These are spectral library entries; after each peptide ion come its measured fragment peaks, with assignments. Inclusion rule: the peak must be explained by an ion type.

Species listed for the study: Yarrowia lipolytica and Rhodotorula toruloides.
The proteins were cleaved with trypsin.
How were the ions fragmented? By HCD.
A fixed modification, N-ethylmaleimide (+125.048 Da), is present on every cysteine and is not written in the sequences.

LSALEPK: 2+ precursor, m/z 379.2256
129.101 7 y1-H2O
130.085 2 y1-NH3
131.081 2 SA-CO internal
147.112 7 y1
157.133 3 AL-CO internal
159.076 2 SA internal
173.127 26 a2
183.112 6 b2-H2O
185.127 3 AL internal
201.122 15 b2
226.154 11 y2-H2O
227.138 2 y2-NH3
243.133 3 LE internal
244.165 100 y2
254.149 5 b3-H2O
272.160 7 b3
314.170 1 y6-NH3++
355.197 18 y3-H2O
373.208 7 y3
401.202 4 SALE internal
486.292 10 y4
557.329 40 y5
626.350 4 y6-H2O
644.361 83 y6
Conf.: 0.99

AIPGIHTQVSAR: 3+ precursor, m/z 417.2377
110.070 28 H immonium
155.081 14 PG internal
157.133 68 a2
175.118 23 y1
185.128 10 b2
333.188 14 y3
355.864 45 y10+++
390.709 22 y7-H2O++
399.714 30 y7++
405.224 11 PGIH internal
432.256 16 y4
475.760 14 y9-H2O++
484.767 27 y9++
524.288 29 y10-H2O++
533.293 100 y10++
560.314 13 y5
661.362 45 y6
798.422 24 y7
968.524 6 y9
Conf.: 0.99